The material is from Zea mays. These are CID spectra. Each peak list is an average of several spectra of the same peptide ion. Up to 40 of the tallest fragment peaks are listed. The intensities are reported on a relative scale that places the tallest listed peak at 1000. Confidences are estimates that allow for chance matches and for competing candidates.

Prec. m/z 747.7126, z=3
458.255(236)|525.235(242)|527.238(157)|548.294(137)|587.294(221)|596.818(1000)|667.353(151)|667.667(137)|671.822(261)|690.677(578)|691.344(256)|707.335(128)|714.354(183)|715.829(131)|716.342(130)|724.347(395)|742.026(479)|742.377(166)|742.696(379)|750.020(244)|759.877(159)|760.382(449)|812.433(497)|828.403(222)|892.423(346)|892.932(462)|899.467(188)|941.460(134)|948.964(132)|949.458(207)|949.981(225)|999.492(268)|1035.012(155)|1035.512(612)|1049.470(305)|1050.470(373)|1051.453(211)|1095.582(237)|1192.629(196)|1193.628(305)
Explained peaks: 812.433 y6 | 899.467 y7 | 1095.582 y9 | 548.294 y9(2+) | 1192.629 y10 | 596.818 y10(2+) | 892.423 y15(2+) | 948.964 y16(2+) | 999.492 y17(2+) | 1035.012 y18(2+) | 458.255 b5 | 587.294 b6 | 724.347 b7 | 1049.470 b10 | 525.235 b10(2+) | 671.822 b13(2+) | 742.026 parent-17(3+) | 892.932 y15(2+) 13C | 949.458 y16(2+) 13C | 1050.470 b10 13C
Peptide candidates: {"TAATLEHGMHPPVSPKPEWR": "almost certain"}
Molecular formula: C100H153N29O28S | Theoretical neutral mass: 2240.1161 Da | Backbone bonds with an ion: 10 of 19 | From protein: Phosphoenolpyruvate carboxylase 1 (PEP1, P04711) | Location: 695-714 | Residues the ladder does not order: T1-A2, G8-H10, P12-V13, P15-R20